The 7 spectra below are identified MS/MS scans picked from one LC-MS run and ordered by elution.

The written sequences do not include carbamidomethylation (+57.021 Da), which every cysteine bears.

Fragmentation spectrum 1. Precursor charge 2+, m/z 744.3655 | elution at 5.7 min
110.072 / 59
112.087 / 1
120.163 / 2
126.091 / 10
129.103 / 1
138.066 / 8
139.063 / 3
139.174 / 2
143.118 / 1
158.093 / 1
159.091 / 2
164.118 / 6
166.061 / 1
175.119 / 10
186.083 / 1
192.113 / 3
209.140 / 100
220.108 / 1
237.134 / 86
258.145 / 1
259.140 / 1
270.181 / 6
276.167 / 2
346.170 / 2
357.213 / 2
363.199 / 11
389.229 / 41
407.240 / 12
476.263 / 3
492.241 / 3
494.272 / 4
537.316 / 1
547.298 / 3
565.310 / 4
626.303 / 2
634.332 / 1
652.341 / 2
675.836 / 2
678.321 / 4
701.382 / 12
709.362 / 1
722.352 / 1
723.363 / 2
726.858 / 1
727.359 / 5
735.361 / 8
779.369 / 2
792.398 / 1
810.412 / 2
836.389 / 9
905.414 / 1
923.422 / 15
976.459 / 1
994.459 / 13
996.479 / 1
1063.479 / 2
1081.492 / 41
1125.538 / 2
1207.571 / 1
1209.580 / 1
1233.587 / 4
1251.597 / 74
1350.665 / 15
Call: HVK[Acetyl]SASGTWESTR
Probability: 0.99
Protein: L-ectoine synthase (ectC, Q93RW0); Residues: 15-27
Fragment matches: y1 +R 175.119 | y2 +T 276.167 | y3 +S 363.199 | y4 +E 492.241 | y5 +W 678.321 | y6 +T 779.369 | y7 +G 836.389 | y8 +S 923.422 | y9 +A 994.459 | y10 +S 1081.492 | y11 +K[Acetyl] 1251.597 | y11^2 626.303 | y12 +V 1350.665 | y12^2 675.836 | b2 +HV 237.134 | b3 +K[Acetyl] 407.240 | b4 +S 494.272 | b5 +A 565.310 | b6 +S 652.341 | b7 +G 709.362 | b8 +T 810.412 | b10 +WE 1125.538 | y1-NH3 158.093 | y2-NH3 259.140 | y3-NH3 346.170 | y8-H2O 905.414 | y10-H2O 1063.479 | y11-H2O 1233.587 | b3-H2O 389.229 | b4-H2O 476.263 | b5-H2O 547.298 | b6-H2O 634.332 | b8-H2O 792.398 | a2 209.140 | a5 537.316 | precursor-H2O^2 735.361 | internal K[Acetyl]S 258.145 | internal VK[Acetyl] 270.181 | internal VK[Acetyl]S 357.213 | immonium H 110.072 | immonium R-NH3 112.087 | immonium K(ac)-NH3 126.091 | immonium K(ac) 143.118 | immonium W 159.091

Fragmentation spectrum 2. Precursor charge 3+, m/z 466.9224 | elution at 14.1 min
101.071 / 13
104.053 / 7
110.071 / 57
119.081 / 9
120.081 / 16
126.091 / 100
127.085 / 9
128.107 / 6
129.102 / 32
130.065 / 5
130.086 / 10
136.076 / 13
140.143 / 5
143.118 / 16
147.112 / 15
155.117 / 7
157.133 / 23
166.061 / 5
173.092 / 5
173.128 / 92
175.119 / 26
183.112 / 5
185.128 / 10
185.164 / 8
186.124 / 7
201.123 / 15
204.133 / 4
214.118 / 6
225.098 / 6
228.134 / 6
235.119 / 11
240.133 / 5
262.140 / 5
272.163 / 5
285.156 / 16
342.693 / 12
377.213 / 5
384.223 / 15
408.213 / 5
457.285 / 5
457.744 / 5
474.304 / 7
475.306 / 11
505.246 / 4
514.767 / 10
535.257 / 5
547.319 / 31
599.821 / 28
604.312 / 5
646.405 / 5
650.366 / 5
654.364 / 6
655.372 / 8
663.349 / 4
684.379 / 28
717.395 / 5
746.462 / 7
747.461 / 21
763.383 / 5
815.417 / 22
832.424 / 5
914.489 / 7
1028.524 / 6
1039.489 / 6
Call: TVK[Acetyl]NVMHGLTTR
Probability: 0.99
Protein: Response regulator (SCO4261, Q9K4F1); Residues: 189-200
Fragment matches: y1 +R 175.119 | y3 +TT 377.213 | y5 +GL 547.319 | y6 +H 684.379 | y6^2 342.693 | y7 +M 815.417 | y7^2 408.213 | y8 +V 914.489 | y8^2 457.744 | y9 +N 1028.524 | y9^2 514.767 | y10^2 +K[Acetyl] 599.821 | b2 +TV 201.123 | b2-H2O 183.112 | b11-NH3^2 604.312 | a2 173.128 | internal NV-CO 186.124 | internal NV 214.118 | internal GLT 272.163 | internal K[Acetyl]N 285.156 | internal VK[Acetyl]N 384.223 | immonium M 104.053 | immonium H 110.071 | immonium K(ac)-NH3 126.091 | immonium K(ac) 143.118

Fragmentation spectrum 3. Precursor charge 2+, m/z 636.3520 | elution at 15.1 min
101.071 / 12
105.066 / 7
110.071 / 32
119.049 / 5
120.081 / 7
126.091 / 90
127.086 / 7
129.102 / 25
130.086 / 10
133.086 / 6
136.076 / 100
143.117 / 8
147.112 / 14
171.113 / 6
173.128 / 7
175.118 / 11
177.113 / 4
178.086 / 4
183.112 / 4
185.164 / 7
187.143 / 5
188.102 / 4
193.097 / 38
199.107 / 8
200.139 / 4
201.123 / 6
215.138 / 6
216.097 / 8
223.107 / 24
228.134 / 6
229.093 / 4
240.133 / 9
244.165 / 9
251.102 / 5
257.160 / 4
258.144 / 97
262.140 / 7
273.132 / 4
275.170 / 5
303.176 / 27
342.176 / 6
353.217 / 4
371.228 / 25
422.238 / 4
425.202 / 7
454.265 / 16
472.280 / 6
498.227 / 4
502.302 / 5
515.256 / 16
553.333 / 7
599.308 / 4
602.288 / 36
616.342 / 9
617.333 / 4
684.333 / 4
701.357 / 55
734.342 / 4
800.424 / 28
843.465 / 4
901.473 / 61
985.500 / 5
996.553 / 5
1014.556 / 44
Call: SK[Acetyl]LTVVSPDAGR
Probability: 0.99
Protein: Ribose-phosphate pyrophosphokinase (prs, Q9K3U0); Residues: 170-181
Fragment matches: y1 +R 175.118 | y3 +AG 303.176 | y5 +PD 515.256 | y6 +S 602.288 | y7 +V 701.357 | y8 +V 800.424 | y9 +T 901.473 | y10 +L 1014.556 | b2 +SK[Acetyl] 258.144 | b3 +L 371.228 | b4 +T 472.280 | y5-NH3 498.227 | y7-NH3 684.333 | y7-H2O^2 342.176 | y10-H2O 996.553 | b2-H2O 240.133 | b3-H2O 353.217 | b4-H2O 454.265 | b5-H2O 553.333 | internal TV-CO 173.128 | internal TV-H2O 183.112 | internal LT-CO 187.143 | internal TV 201.123 | internal LT 215.138 | immonium K(ac)-NH3 126.091 | immonium K(ac) 143.117

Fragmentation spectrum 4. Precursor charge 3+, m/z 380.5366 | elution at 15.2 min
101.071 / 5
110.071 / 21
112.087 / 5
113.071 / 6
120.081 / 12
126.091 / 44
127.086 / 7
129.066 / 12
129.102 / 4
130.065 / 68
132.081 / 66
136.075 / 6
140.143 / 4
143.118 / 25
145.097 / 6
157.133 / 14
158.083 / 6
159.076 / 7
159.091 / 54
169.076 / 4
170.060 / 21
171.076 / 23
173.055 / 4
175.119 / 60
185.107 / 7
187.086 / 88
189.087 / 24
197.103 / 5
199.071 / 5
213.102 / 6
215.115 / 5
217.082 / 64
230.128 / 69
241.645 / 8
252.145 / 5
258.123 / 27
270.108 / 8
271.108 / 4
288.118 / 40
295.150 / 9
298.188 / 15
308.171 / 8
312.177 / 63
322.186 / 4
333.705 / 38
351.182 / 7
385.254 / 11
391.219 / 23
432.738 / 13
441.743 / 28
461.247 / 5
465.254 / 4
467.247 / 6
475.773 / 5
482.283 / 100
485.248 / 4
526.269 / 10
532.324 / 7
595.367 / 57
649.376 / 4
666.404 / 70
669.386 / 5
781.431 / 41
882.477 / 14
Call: AWTDALK[Acetyl]HR
Probability: 0.99
Protein: Peptide hydrolase (SCO3610, Q9XAJ2); Residues: 425-433
Fragment matches: y1 +R 175.119 | y2 +H 312.177 | y3 +K[Acetyl] 482.283 | y3^2 241.645 | y4 +L 595.367 | y4^2 298.188 | y5 +A 666.404 | y5^2 333.705 | y6 +D 781.431 | y6^2 391.219 | y7 +T 882.477 | y7^2 441.743 | b2 +AW 258.123 | y2-NH3 295.150 | y3-NH3 465.254 | y5-NH3 649.376 | y7-H2O^2 432.738 | y8-NH3^2 526.269 | a2 230.128 | internal TD-CO 189.087 | internal TD-H2O 199.071 | internal TD 217.082 | internal TDA-H2O 270.108 | internal TDA 288.118 | internal K[Acetyl]H 308.171 | immonium H 110.071 | immonium R-NH3 112.087 | immonium K(ac)-NH3 126.091 | immonium K(ac) 143.118 | immonium W 159.091

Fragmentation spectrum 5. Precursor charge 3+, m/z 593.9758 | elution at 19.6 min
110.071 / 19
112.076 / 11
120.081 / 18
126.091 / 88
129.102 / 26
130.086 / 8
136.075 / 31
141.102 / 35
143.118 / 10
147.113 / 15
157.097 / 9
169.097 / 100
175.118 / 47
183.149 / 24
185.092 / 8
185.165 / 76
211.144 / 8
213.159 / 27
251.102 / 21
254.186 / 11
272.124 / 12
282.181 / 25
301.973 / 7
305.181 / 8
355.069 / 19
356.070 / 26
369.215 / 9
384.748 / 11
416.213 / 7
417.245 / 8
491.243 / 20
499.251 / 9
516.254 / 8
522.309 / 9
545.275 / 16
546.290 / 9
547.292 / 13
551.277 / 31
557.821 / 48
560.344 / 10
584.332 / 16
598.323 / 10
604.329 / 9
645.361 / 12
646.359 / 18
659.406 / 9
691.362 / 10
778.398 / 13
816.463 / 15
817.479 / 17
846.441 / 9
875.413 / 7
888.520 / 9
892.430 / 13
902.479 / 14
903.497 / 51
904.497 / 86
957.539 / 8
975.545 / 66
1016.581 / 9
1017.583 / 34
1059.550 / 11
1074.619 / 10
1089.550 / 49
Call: IGTFVEAK[Acetyl]NSSIGEGTK
Probability: 0.90
Protein: Bifunctional protein GlmU (glmU, Q8CJX6); Residues: 352-368
Fragment matches: y1 +K 147.113 | y3 +GT 305.181 | y5 +GE 491.243 | y6 +I 604.329 | y7 +S 691.362 | y8 +S 778.398 | y9 +N 892.430 | b10 1089.550 | b10^2 545.275 | y1-H2O 129.102 | y1-NH3 130.086 | y4-H2O 416.213 | y9-NH3 875.413 | a2 143.118 | immonium F 120.081 | immonium K(ac)-NH3 126.091

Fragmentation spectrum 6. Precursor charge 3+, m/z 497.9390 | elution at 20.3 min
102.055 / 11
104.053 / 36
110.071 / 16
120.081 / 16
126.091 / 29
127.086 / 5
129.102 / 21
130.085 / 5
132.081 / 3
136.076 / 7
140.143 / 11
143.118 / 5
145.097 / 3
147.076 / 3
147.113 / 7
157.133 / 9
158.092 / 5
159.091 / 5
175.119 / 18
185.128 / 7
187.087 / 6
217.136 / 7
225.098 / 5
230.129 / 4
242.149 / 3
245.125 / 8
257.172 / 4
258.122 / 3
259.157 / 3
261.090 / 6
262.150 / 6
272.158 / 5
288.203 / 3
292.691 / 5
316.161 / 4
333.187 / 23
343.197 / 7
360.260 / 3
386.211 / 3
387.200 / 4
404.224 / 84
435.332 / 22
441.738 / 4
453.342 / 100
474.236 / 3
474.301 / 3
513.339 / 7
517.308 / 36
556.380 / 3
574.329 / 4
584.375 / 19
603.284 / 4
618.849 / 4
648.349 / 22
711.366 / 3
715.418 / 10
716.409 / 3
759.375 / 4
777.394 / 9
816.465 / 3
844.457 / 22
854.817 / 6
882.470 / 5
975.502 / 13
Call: KITK[Acetyl]AMEMIAASR
Probability: 0.99
Protein: ATP synthase gamma chain (atpG, Q9K4D4); Residues: 20-32
Fragment matches: y1 +R 175.119 | y2 +S 262.150 | y3 +A 333.187 | y4 +A 404.224 | y5 +I 517.308 | y5^2 259.157 | y6 +M 648.349 | y7 +E 777.394 | b4 513.339 | b4^2 257.172 | b5 +A 584.375 | b5^2 292.691 | b6 +M 715.418 | b7 +E 844.457 | b8 +M 975.502 | y1-NH3 158.092 | y2-NH3 245.125 | y3-NH3 316.161 | y4-H2O 386.211 | y4-NH3 387.200 | y7-H2O 759.375 | a5 556.380 | a7 816.465 | internal IA-CO 157.133 | internal IA 185.128 | internal K[Acetyl]A 242.149 | internal ME 261.090 | internal TK[Acetyl] 272.158 | internal TK[Acetyl]A 343.197 | internal TK[Acetyl]AM 474.236 | immonium E 102.055 | immonium M 104.053 | immonium K(ac)-NH3 126.091 | immonium K(ac) 143.118

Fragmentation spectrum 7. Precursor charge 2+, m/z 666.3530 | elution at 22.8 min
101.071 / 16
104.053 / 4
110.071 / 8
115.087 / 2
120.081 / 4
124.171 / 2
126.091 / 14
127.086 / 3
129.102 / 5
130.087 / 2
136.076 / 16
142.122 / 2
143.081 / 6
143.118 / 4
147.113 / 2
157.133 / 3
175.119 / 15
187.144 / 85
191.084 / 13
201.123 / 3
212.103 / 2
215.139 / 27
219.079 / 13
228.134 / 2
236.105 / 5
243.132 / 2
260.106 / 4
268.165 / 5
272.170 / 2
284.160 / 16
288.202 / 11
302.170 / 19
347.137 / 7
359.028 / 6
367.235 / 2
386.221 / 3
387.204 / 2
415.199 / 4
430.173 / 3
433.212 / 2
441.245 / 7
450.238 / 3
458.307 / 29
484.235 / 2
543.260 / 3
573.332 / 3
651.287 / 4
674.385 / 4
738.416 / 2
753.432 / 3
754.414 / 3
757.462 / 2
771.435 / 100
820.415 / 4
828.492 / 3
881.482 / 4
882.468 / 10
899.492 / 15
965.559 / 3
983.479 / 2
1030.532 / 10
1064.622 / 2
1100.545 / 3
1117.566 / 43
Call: TISMQPTDGLIR
Probability: 0.99
Protein: ATP synthase subunit beta (atpD, P0A300); Residues: 69-80
Fragment matches: y1 +R 175.119 | y2 +I 288.202 | y4 +GL 458.307 | y5 +D 573.332 | y6 +T 674.385 | y7 +P 771.435 | y7^2 386.221 | y8 +Q 899.492 | y9 +M 1030.532 | y10 +S 1117.566 | b2 +TI 215.139 | b3 +S 302.170 | b4 +M 433.212 | y7-NH3 754.414 | y8-H2O 881.482 | y8-NH3 882.468 | y8-H2O^2 441.245 | y10-NH3 1100.545 | b3-H2O 284.160 | b4-H2O 415.199 | b5-H2O 543.260 | a2 187.144 | internal SM-CO 191.084 | internal IS 201.123 | internal SM 219.079 | internal MQ 260.106 | internal SMQ 347.137 | immonium Q 101.071 | immonium M 104.053

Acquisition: The sample was sourced from Streptomyces coelicolor. The study maps lysine acetylation and succinylation in Streptomyces coelicolor and tests how deleting the sirtuin-type deacylases CobB1 and CobB2 changes them. Wild type was profiled for the acetylome, and wild type, ∆SccobB1 and ∆SccobB2 were quantified in three biological replicates after antibody enrichment of acetylated or succinylated peptides. Mycelium from TSB with 50 mM glucose was lysed in urea buffer with deacetylase inhibitors, TCA-precipitated and trypsin-digested. Acetyl- or succinyl-lysine peptides were enriched with antibody beads and run by nanoLC-MS/MS, data-dependent top 20, on a Q Exactive Orbitrap. The sample: strain: M145; material: mycelium cells; medium: TSB with 50 mM glucose; time: log phase, 2 days. The proteins had been digested by trypsin. MS/MS on Q Exactive HF-X, fragmentation by HCD.